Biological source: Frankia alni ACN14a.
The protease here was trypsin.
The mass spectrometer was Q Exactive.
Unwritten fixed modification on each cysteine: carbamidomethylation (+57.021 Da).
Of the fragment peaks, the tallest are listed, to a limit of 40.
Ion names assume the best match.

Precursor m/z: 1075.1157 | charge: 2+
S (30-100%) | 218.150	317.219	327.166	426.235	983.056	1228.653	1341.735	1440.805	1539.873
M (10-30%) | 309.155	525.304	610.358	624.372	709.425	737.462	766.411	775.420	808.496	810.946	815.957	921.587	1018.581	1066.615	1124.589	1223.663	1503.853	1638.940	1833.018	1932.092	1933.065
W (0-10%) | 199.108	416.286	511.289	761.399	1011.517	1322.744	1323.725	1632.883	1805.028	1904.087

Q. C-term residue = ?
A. The residue is lysine (K).

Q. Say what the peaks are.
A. [(218.150, "y2"), (317.219, "y3"), (416.286, "y4"), (761.399, "y7"), (1228.653, "y11"), (1341.735, "y12"), (1440.805, "y13"), (1539.873, "y14"), (1638.940, "y15"), (983.056, "y18 2+"), (1018.581, "y19 2+"), (511.289, "b5"), (610.358, "b6"), (709.425, "b7"), (808.496, "b8"), (921.587, "b9"), (1503.853, "b14"), (1632.883, "b15"), (1833.018, "b17"), (1932.092, "b18"), (1323.725, "y12-H2O"), (1805.028, "a17"), (1904.087, "a18"), (1066.615, "precursor-NH3 2+"), (199.108, "PT internal"), (309.155, "PTQ-H2O internal"), (327.166, "PTQ internal"), (426.235, "PTQV internal"), (525.304, "PTQVV internal"), (624.372, "PTQVVV internal")]

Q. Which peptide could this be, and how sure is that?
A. LAPTQVVVLPVRDDETVVAK
Match probability: 0.99

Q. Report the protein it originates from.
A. Proline--tRNA ligase (proS, Q0RBM4), residues 283 to 302.

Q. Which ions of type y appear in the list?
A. y2, y3, y4, y7, y11, y12, y13, y14, y15, y18 and y19.

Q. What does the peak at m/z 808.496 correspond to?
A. You are looking at b8 at m/z 808.496, which corresponds to the first 8 residues (LAPTQVVV), charge 1+.

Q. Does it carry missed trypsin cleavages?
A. 1: after R12.